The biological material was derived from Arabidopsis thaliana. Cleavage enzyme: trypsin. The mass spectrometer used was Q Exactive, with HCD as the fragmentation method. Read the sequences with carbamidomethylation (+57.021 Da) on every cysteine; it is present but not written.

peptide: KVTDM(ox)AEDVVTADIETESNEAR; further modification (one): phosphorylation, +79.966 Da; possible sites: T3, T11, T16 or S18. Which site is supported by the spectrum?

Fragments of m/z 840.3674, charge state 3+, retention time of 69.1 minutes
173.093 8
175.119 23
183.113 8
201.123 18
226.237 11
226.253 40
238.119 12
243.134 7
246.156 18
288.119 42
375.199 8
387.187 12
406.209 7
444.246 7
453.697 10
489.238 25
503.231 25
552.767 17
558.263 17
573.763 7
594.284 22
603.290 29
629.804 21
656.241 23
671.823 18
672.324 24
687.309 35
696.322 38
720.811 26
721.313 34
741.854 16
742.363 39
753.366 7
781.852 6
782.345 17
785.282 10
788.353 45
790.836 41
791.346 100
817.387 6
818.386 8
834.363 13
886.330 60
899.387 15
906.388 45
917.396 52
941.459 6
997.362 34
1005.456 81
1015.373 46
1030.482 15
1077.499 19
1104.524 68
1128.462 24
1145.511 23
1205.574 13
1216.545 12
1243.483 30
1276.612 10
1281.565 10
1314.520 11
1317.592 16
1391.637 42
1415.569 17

It is on S18, making the peptide KVTDM(ox)AEDVVTADIETES(ph)NEAR. The ions y5 at 656.241 and y6 at 785.282 fit S18 and not T16. Placement on S18 fits y7 at 886.330, y8 at 1015.373 and b13 at 1391.637; placement on T11 does not. Looking at y7 at 886.330, b9 at 1005.456 and b10 at 1104.524, the match is with S18, not with T3.

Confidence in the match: very high, 99%
Assignments: 173.093 = TA internal | 175.119 = y1 | 183.113 = VT-H2O internal | 201.123 = VT internal | 243.134 = IE internal | 246.156 = y2 | 288.119 = TAD internal | 375.199 = y3 | 387.187 = VTAD internal | 444.246 = b4 | 453.697 = b8 2+ | 489.238 = y4 | 503.231 = b9 2+ | 552.767 = b10 2+ | 558.263 = y5-H3PO4 | 594.284 = b11-H2O 2+ | 603.290 = b11 2+ | 629.804 = b12-H2O 2+ | 656.241 = y5 | 687.309 = y6-H3PO4 | 696.322 = b13 2+ | 785.282 = y6 | 788.353 = y7-H3PO4 | 817.387 = b15 2+ | 834.363 = parent-H2O 3+ | 886.330 = y7 | 906.388 = b8 | 917.396 = y8-H3PO4 | 941.459 = b9-CH4SO | 997.362 = y8-H2O | 1005.456 = b9 | 1015.373 = y8 | 1030.482 = y9-H3PO4 | 1104.524 = b10 | 1128.462 = y9 | 1145.511 = y10-H3PO4 | 1205.574 = b11 | 1216.545 = y11-H3PO4 | 1243.483 = y10 | 1276.612 = b12 | 1314.520 = y11 | 1317.592 = y12-H3PO4 | 1391.637 = b13 | 1415.569 = y12